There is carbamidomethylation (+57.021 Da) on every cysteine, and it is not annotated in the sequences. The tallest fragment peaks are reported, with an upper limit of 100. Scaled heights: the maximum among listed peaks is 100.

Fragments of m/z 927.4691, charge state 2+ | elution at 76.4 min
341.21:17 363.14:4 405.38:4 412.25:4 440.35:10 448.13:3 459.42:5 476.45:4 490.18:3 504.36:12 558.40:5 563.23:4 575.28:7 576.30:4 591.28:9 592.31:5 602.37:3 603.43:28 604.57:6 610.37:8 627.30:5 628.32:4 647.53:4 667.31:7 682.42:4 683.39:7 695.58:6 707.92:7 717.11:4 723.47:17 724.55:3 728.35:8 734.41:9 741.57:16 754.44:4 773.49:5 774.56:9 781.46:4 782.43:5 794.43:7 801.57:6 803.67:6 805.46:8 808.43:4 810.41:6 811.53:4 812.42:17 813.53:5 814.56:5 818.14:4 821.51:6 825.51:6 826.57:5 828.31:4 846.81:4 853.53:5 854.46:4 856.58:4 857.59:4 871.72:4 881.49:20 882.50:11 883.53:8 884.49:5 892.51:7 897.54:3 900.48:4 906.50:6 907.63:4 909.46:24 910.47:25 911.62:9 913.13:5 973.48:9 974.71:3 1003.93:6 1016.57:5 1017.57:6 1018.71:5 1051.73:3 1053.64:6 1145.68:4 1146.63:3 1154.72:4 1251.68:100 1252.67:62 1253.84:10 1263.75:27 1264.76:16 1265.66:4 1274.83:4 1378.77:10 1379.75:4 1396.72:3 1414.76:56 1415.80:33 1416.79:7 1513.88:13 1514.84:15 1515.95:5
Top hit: LVGAVYPTFTYADDPPK [firm, 99%]
Molecular formula: C88H128N18O26
Precursor error: -0.6 ppm
Share of listed intensity explained: 40%
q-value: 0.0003
Taxon: Myxococcus xanthus
Observed mass: 1852.924 Da
Order not fixed by the main ion series: L1-V5, Y11-K17
Labelled peaks:
- y7, 805.46
- y8 +T, 906.50
- y9 +F, 1053.64
- y10 +T, 1154.72
- y11 +P, 1251.68
- y12 +Y, 1414.76
- b5, 440.35
- b6 +Y, 603.43
- b8 +PT, 801.57
- y12-18, 1396.72
- y15-18^2, 812.42
- b7-18, 682.42
- y3 or b4, 341.21
- y13 or b14, 1513.88
- b6 13C, 604.57
- y8 13C, 907.63
- y11 13C, 1252.67
- y12 13C, 1415.80

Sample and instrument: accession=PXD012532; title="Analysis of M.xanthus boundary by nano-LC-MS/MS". The sample analysed here came from Myxococcus xanthus DK 1622. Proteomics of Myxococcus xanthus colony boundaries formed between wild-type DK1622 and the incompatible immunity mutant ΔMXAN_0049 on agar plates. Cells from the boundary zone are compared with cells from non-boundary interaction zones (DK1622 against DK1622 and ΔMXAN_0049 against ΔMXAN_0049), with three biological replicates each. Recorded for this sample: strain: DK1622; material: colony cells from interaction zone; medium: CTT agar (1.5%); pairing: wild type with wild type (non-boundary); genotype: wild type. The protease here was trypsin. Fragmentation: CID; instrument: LTQ Orbitrap Velos. Fragment m/z values are accurate only to about 0.5.